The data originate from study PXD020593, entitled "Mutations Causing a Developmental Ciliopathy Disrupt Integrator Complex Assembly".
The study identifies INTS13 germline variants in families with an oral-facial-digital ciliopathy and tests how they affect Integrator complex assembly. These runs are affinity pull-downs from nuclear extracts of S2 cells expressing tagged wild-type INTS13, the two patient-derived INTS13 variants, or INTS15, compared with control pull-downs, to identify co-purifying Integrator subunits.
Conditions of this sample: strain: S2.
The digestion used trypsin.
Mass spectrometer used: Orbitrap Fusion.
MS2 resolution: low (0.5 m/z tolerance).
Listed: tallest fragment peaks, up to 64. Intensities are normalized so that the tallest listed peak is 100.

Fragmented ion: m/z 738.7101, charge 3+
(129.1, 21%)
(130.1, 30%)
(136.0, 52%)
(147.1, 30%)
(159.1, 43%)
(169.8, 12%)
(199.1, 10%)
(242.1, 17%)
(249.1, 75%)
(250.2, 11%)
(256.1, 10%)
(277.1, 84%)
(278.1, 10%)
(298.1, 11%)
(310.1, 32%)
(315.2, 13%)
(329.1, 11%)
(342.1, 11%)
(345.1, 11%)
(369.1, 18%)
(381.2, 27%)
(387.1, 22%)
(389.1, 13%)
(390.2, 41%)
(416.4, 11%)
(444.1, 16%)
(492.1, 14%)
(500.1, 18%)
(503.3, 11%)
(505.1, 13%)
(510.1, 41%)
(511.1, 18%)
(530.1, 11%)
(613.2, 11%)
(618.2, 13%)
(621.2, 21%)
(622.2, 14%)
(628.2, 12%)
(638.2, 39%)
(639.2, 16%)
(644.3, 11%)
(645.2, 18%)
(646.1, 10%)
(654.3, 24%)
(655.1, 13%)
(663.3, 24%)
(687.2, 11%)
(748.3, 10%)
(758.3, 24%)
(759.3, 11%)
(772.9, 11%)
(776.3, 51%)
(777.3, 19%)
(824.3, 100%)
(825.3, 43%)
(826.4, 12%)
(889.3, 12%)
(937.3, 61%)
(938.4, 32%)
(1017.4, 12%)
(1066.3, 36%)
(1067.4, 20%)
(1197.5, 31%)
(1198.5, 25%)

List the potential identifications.
LYLLDSAIQMELWQEAYK (99%)

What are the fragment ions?
Imm-Y = 136.0, y1 = 147.1, Imm-W = 159.1, a2 = 249.1, b2 = 277.1, y2 = 310.1, y3 = 381.2, b3 = 390.2, y4-18 = 492.1, b4 = 503.3, y4 = 510.1, y4+i = 511.1, b5 = 618.2, y5-17 = 621.2, y5 = 638.2, y10-18^2 = 654.3, y10^2 = 663.3, b7-18 = 758.3, b7-18+i = 759.3, b7 = 776.3, b7+i = 777.3, y6 = 824.3, y6+i = 825.3, b8 = 889.3, y7 = 937.3, y7+i = 938.4, b9 = 1017.4, y8 = 1066.3, y8+i = 1067.4, y9 = 1197.5, y9+i = 1198.5